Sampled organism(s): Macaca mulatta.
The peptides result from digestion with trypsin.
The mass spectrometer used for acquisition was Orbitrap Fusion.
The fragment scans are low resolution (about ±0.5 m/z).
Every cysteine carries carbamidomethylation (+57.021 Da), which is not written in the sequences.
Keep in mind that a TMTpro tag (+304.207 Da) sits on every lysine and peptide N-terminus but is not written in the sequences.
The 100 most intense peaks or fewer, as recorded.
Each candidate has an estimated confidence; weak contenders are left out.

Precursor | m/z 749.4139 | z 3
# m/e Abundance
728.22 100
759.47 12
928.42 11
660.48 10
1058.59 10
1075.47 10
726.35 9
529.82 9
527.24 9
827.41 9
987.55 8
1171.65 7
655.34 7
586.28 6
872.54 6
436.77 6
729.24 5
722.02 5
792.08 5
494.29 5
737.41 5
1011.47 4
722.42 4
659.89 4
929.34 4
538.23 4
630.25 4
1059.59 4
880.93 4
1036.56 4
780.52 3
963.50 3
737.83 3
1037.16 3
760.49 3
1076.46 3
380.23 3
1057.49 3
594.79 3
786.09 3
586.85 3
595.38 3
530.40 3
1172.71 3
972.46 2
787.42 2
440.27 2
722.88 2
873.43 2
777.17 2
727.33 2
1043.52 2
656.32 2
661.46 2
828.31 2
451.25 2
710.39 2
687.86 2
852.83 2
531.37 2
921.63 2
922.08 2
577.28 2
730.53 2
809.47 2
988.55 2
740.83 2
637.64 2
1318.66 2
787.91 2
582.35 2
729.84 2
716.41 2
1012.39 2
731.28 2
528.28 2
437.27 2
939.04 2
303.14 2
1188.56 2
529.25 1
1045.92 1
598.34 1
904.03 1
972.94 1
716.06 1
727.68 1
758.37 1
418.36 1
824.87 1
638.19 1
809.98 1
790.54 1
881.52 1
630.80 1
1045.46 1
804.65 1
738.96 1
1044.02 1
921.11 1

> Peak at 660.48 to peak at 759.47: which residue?
The residue mass of valine (V) is 99.07, which matches the gap of 98.99.

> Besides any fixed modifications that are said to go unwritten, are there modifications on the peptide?
Yes (oxidation on M9).

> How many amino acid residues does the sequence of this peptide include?
The peptide has 17 residues.

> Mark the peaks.
y3 (440.27), y4 (527.24), y4 isotope (528.28), y9^2 (538.23), y10^2 (594.79), y11^2 (630.25), y5 (655.34), y5 isotope (656.32), b9^2 (659.89), b3 (660.48), b3 isotope (661.46), y12^2 (687.86), b10^2 (710.39), y6 (726.35), y6 isotope (727.33), b4 (759.47), b4 isotope (760.49), b12-H2O^2 (787.42), y7 (827.41), y7 isotope (828.31), b5 (872.54), b5 isotope (873.43), y8 (928.42), y8 isotope (929.34), b15^2 (972.46), b6 (987.55), b6 isotope (988.55), b16^2 (1036.56), y9-H2O (1057.49), b7 (1058.59), b7 isotope (1059.59), y9 (1075.47), y9 isotope (1076.46), b8 (1171.65), b8 isotope (1172.71)

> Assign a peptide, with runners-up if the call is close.
IIEVIDAIM[Oxidation]TTAQSHQR
Confidence: 99%

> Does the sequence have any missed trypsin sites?
No missed sites.

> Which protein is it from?
ATP-dependent 6-phosphofructokinase (PFKP, A0A1D5RKW8), residues 156 to 172 (shared; other genes: 1).

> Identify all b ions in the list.
b3, b4, b5, b6, b7, b8, b9, b10, b15 and b16.

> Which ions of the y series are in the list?
y3, y4, y5, y6, y7, y8, y9, y10, y11 and y12.